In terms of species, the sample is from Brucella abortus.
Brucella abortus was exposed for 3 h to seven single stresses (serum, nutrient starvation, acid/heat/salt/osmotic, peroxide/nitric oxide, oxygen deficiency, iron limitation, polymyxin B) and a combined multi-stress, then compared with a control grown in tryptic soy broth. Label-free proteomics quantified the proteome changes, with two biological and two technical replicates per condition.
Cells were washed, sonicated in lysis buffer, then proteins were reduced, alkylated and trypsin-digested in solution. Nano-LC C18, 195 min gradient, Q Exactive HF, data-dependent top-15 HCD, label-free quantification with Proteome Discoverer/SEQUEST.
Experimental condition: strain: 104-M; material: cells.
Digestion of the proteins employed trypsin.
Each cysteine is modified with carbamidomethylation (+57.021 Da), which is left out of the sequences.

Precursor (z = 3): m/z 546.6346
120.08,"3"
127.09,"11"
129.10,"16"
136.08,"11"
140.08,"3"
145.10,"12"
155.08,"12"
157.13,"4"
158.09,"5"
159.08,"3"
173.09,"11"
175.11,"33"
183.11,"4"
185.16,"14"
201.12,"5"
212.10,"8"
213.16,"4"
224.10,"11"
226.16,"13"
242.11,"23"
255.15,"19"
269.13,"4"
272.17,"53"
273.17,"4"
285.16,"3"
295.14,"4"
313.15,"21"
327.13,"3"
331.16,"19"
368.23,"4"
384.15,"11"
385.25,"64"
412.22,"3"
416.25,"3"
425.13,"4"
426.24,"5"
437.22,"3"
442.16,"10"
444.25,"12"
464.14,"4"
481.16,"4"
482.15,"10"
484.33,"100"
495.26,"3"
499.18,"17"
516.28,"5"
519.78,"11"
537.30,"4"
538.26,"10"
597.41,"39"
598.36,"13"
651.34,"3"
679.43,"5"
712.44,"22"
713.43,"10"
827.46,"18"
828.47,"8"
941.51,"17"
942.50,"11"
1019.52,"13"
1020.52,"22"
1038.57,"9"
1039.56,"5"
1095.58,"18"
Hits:
1. ATSAIVGPNDDLVIPR, probability 99%
PTMs: none | Elemental formula: C71H120N20O24 | Bond coverage: 12 of 15 | Protein match: Fumarylacetoacetate hydrolase family protein (BruAb1_0239, Q57FD8) | Position in protein: 101-116 | Species: Brucella abortus | Neutral mass: 1636.882 Da | Order not fixed by the main ion series: A1-T2, S3-A4, P15-R16
Peaks accounted for:
120.08,"3" <?>
127.09,"11" <?>
129.10,"16" <?>
136.08,"11" <?>
140.08,"3" <?>
145.10,"12" <a2>
155.08,"12" <b2-H2O>
157.13,"4" <?>
158.09,"5" <y1-NH3>
159.08,"3" <int. SA>
173.09,"11" <b2>
175.11,"33" <?>
183.11,"4" <?>
185.16,"14" <?>
201.12,"5" <?>
212.10,"8" <int. PN>
213.16,"4" <int. IV>
224.10,"11" <?>
226.16,"13" <?>
242.11,"23" <b3-H2O>
255.15,"19" <y2-NH3>
269.13,"4" <int. GPN>
272.17,"53" <y2>
273.17,"4" <?>
285.16,"3" <?>
295.14,"4" <?>
313.15,"21" <b4-H2O>
327.13,"3" <int. PND>
331.16,"19" <b4>
368.23,"4" <y3-NH3>
384.15,"11" <int. GPND>
385.25,"64" <y3>
412.22,"3" <?>
416.25,"3" <a5>
425.13,"4" <?>
426.24,"5" <b5-H2O>
437.22,"3" <?>
442.16,"10" <int. PNDD>
444.25,"12" <b5>
464.14,"4" <?>
481.16,"4" <?>
482.15,"10" <?>
484.33,"100" <y4>
495.26,"3" <?>
499.18,"17" <?>
516.28,"5" <?>
519.78,"11" <y9^2>
537.30,"4" <?>
538.26,"10" <?>
597.41,"39" <y5>
598.36,"13" <?>
651.34,"3" <?>
679.43,"5" <?>
712.44,"22" <y6>
713.43,"10" <?>
827.46,"18" <y7>
828.47,"8" <?>
941.51,"17" <y8>
942.50,"11" <?>
1019.52,"13" <?>
1020.52,"22" <?>
1038.57,"9" <y9>
1039.56,"5" <?>
1095.58,"18" <y10>
Looks chimeric with: IDYPKPDGVLTFDR, 3+, precursor 545.95. Ions: 437.22 is y3, 538.26 is y4, 651.34 is y5, 1019.52 is y9